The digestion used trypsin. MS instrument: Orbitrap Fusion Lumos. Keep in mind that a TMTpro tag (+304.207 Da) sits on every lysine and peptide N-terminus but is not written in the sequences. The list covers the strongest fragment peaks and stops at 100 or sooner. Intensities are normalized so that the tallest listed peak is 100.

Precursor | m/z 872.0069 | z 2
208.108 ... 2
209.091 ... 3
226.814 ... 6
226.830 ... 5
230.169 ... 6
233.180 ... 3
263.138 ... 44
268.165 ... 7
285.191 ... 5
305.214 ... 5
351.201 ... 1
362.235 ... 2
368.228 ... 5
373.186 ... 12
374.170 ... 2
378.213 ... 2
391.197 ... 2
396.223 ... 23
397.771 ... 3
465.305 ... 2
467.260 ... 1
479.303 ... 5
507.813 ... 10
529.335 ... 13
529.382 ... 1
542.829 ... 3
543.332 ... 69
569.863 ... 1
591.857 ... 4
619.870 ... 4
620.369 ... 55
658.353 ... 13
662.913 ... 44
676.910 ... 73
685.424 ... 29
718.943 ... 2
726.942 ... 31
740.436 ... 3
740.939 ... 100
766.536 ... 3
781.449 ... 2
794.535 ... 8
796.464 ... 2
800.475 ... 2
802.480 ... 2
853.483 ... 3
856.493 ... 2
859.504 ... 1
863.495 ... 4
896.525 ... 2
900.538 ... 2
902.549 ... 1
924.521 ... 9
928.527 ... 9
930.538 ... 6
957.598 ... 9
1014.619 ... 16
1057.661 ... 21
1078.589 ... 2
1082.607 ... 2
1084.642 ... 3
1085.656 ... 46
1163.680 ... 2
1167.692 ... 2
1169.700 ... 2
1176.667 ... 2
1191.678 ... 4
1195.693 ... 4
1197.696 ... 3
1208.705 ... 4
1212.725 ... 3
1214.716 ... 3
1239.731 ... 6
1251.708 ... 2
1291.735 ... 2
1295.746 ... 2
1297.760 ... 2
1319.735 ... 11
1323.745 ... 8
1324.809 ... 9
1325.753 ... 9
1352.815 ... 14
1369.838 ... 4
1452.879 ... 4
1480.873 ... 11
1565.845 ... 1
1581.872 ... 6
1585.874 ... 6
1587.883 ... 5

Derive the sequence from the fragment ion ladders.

The precursor, m/z 872.0069 with charge state 2+, has neutral mass 1741.999 Da.

y ladder from the C-terminus, baseline water + proton = 19.018:
y2 263.138: +244.120 = possibly F + P, or L/I + M
y3 391.197: +128.059 = Q
y ion 658.353: +267.156 = a gap, not read here
Spacing between the final y ion and MH+: 1084.65 = a gap, not read here

b series, N-terminal end first, starting from the mass of a proton (1.007):
b1 362.235: +361.228 = G with the terminal +304.21
b2 794.535: +432.300 = K(+304.21)
b3 957.598: +163.063 = Y
b4 1014.619: +57.021 = G
b5 1085.656: +71.037 = A
b7 1239.731: +154.075 = possibly G + P
b8 1352.815: +113.084 = L/I
b9 1480.873: +128.058 = Q
Mass difference, last b ion to MH+ minus H2O: 244.12 = possibly F + P, or L/I + M

From these steps alone: GKYGA(154.075 Da)LQ(244.120 Da). Each L may be isoleucine.

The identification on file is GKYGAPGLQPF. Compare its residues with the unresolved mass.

PG accounts for the 154.075 gap (calc. 154.074).
PF accounts for the 244.120 gap (calc. 244.121).
Calculated mass 1742.001 Da; observed 1741.999 Da.

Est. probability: 99%
Labelled peaks: y2 (263.138), PGL internal (268.165), intact tag (305.214), b1 (362.235), y3-H2O (373.186), y3-NH3 (374.170), y3 (391.197), PGLQ internal (396.223), b5++ (543.332), b6++ (591.857), b7++ (620.369), y6 (658.353), b8++ (676.910), b9++ (740.939), a2 (766.536), b2 (794.535), prec-NH3++ (863.495), b3 (957.598), b4 (1014.619), a5 (1057.661), b5 (1085.656), b7 (1239.731), b8 (1352.815), a9 (1452.879), b9 (1480.873)